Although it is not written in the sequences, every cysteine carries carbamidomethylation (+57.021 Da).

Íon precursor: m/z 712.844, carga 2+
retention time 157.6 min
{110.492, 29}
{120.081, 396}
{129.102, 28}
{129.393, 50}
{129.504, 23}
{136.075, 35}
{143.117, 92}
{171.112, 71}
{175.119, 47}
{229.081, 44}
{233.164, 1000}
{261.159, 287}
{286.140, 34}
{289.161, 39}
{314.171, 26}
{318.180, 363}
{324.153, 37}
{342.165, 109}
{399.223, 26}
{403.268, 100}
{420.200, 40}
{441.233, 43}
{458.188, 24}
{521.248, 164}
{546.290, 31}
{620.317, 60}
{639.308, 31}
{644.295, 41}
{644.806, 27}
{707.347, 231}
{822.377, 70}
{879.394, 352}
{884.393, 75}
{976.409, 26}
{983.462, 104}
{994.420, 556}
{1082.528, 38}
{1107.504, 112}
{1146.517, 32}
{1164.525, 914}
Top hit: FIGLDGDSVTMNR 0.99
Modified residues: none
Calculated mass: 1423.6766 Da
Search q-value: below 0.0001
Precursor neutral mass: 1423.673 Da
Order not fixed by the main ion series: none
Peak annotations: 120.081: imm. F, 143.117: int(IG-CO), 171.112: int(IG), 175.119: y1, 233.164: a2, 261.159: b2, 286.140: int(GLD), 289.161: y2, 318.180: b3, 399.223: int(IGLD), 420.200: y3, 521.248: y4, 546.290: b5, 620.317: y5, 639.308: y12++, 707.347: y6, 822.377: y7, 879.394: y8, 976.409: y9-H2O, 994.420: y9, 1107.504: y10, 1146.517: y11-H2O, 1164.525: y11

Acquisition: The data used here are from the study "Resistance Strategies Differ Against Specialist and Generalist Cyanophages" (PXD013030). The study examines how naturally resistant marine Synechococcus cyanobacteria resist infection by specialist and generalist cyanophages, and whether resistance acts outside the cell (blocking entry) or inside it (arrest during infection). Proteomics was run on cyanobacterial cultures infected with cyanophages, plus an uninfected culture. Conditions of this sample: organism: Synechococcus; treatment: cyanophage infection. Digestion of the proteins employed trypsin. MS2 spectra: HCD, acquired on Q Exactive.